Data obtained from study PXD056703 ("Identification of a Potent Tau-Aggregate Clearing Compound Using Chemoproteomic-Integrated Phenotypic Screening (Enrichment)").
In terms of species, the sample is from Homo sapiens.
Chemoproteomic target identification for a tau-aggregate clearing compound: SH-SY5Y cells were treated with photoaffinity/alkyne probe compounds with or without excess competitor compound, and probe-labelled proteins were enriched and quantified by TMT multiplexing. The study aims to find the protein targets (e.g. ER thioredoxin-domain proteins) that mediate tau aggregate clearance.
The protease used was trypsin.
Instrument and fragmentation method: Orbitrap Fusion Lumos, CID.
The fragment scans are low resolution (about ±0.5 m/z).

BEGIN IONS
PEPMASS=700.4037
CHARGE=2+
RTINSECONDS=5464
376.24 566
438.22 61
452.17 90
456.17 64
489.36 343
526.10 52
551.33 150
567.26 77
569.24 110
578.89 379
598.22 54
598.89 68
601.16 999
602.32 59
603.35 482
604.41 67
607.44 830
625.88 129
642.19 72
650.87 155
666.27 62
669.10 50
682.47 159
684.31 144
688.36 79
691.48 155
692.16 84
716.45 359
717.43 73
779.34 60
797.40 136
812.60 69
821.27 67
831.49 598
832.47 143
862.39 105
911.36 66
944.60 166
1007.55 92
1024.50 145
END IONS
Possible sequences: {"VSGPDLDLNLK(+229.16)": "near certain, 99%"}
Modified residues: a TMT 6/10/11-plex tag on K11
Source protein: Neuroblast differentiation-associated protein AHNAK (AHNAK, Q09666)
Position in protein: 5297-5307
Neutral mass: 1398.793 Da
Order not fixed by the main ion series: P4-D5
Identified fragments: 376.24 -> y1, 438.22 -> b5-H2O, 456.17 -> b5, 489.36 -> y2, 551.33 -> b6-H2O, 569.24 -> b6, 578.89 -> y8^2+, 603.35 -> y3, 604.41 -> y3 isotope, 607.44 -> y9^2+, 650.87 -> y10^2+, 666.27 -> b7-H2O, 684.31 -> b7, 691.48 -> p-H2O^2+, 692.16 -> p-NH3^2+, 716.45 -> y4, 717.43 -> y4 isotope, 779.34 -> b8-H2O, 797.40 -> b8, 831.49 -> y5, 832.47 -> y5 isotope, 911.36 -> b9, 944.60 -> y6, 1007.55 -> b10-NH3, 1024.50 -> b10